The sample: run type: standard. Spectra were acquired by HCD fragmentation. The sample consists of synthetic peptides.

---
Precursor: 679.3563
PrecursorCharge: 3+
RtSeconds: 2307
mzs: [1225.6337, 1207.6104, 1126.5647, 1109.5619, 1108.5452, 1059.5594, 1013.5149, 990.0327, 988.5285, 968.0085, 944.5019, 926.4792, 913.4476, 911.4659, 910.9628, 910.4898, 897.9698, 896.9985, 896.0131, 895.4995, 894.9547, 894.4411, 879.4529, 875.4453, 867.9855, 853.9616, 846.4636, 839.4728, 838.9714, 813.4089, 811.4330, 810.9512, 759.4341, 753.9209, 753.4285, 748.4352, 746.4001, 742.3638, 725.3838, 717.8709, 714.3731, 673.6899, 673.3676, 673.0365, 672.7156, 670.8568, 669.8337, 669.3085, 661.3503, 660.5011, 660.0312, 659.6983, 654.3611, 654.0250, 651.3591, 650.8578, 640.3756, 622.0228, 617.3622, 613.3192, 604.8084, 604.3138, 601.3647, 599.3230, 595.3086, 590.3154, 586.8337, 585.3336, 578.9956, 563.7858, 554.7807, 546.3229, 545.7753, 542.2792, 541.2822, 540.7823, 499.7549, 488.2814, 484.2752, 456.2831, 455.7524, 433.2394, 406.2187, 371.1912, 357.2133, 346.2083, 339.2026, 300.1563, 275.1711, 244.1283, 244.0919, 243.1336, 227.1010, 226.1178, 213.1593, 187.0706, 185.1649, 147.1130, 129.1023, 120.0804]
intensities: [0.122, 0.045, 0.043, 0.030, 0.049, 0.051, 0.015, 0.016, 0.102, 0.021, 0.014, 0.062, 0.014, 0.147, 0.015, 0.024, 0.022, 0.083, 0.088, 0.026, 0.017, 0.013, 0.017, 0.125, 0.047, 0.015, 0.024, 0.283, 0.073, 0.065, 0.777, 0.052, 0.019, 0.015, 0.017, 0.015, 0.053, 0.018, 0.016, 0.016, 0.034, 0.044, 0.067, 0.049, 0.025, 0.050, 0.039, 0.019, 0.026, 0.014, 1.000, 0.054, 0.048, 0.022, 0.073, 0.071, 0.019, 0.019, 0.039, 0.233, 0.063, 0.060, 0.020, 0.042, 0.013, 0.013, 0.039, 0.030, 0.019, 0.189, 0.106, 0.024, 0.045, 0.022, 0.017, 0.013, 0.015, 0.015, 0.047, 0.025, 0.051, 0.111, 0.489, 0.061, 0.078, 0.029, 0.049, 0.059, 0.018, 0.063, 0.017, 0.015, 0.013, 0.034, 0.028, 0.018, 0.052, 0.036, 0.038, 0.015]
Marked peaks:
m/z 244.0919: b2+
m/z 406.2187: y7++
m/z 455.7524: y8++
m/z 499.7549: b8++
m/z 554.7807: b9-H2O++
m/z 563.7858: b9++
m/z 585.3336: y5+
m/z 604.3138: b10-H2O++
m/z 604.8084: b10-NH3++
m/z 613.3192: b10++
m/z 669.3085: b5-H2O+
m/z 673.6899: parent-NH3+++
m/z 714.3731: y6+
m/z 753.4285: y13++
m/z 811.4330: y7+
m/z 846.4636: y14++
m/z 879.4529: b7-H2O+
m/z 896.9985: y15++
m/z 910.4898: y8+
m/z 1108.5452: b9-H2O+
m/z 1126.5647: b9+
m/z 1207.6104: b10-H2O+
m/z 1225.6337: b10+
Peptide candidates: {"ENTWRPLTQVPEEAPLR": 0.99}
Molecular formula: C90H142N26O28
Precursor error: -0.8 ppm
Matched intensity: 38%
Observed mass: 2035.047 Da